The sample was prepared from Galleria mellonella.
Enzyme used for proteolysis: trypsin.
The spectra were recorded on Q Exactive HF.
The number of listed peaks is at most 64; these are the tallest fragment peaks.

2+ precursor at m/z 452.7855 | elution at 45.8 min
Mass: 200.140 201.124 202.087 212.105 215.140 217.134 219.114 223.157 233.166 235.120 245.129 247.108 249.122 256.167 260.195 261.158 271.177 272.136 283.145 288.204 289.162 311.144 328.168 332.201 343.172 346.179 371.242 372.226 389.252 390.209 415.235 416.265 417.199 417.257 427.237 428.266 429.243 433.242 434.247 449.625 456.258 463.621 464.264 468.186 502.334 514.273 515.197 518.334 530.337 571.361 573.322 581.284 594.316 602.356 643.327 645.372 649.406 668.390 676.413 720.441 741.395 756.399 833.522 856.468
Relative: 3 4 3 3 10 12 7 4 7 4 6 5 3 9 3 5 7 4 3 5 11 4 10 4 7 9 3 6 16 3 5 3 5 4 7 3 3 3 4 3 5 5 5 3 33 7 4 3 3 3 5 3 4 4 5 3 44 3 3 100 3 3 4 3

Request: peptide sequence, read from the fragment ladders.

The precursor has m/z 452.7855 and charge 2+, which gives a neutral mass of 903.556 Da.

The y-ion series, read from the C-terminus, with a start of 19.018 (water plus a proton):
y2 288.204: +269.186 = tentatively L/I + R, order unknown
y3 389.252: +101.048 = T
y4 502.334: +113.082 = L/I
y5 649.406: +147.072 = F
y6 720.441: +71.035 = A
y7 833.522: +113.081 = L/I
From the last y ion up to MH+: 71.04 = A

What the steps support is ALAFLT[gap 269.186]; they leave the rest open. L is written for L/I.

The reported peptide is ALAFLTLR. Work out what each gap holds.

269.186 Da is LR, whose residues add up to 269.185.
Peptide mass: 903.554 Da (calculated).

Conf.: 0.99
Fragment matches:
215.140 LT internal
219.114 AF internal
233.166 FL-CO internal
256.167 b3
261.158 FL internal
271.177 y2-NH3
288.204 y2
332.201 LAF internal
371.242 y3-H2O
372.226 y3-NH3
389.252 y3
433.242 AFLT internal
502.334 y4
649.406 y5
720.441 y6
833.522 y7